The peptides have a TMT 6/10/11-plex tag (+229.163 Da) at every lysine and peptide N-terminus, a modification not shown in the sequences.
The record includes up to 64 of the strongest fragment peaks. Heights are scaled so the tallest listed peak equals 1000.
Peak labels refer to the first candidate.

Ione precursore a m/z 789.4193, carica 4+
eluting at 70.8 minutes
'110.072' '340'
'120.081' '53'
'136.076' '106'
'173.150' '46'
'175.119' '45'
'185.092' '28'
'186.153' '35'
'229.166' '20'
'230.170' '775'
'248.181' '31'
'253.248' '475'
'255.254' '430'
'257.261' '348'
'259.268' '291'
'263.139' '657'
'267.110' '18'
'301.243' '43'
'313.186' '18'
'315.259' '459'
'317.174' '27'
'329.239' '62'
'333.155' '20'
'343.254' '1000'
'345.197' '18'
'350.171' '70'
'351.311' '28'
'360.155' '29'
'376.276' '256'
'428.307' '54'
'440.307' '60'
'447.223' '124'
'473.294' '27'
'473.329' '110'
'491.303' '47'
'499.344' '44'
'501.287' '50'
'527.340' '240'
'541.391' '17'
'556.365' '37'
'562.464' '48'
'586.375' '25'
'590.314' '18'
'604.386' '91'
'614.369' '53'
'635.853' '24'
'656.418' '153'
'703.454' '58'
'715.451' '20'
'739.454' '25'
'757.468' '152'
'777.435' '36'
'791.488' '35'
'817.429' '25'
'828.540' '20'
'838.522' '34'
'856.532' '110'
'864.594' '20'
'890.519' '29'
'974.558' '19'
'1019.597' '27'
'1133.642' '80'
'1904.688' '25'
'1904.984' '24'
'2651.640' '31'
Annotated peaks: 376.276 y1; 491.303 y2; 604.386 y3; 703.454 y4; 329.239 b1; 428.307 b2; 541.391 b3; 656.418 b4; 757.468 b5; 856.532 b6; 1019.597 b7; 1133.642 b8; 635.853 b9 2+; 473.294 y2-H2O; 586.375 y3-H2O; 739.454 b5-H2O; 838.522 b6-H2O; 301.243 a1; 828.540 a6; 360.155 int. PFD; 110.072 imm. H; 120.081 imm. F; 136.076 imm. Y; 230.170 cleaved tag
Candidate: VVLDTVYNHLQGNGPFDEHSVLDK
Confidence: very high, 99%
Precursor mass error: -0.6 ppm
Bond coverage: 13 of 23
Observed mass: 3153.648 Da

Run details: Source species: Lathyrus oleraceus subsp. oleraceus. Proteins were subjected to digestion with trypsin. These spectra were measured on Q Exactive.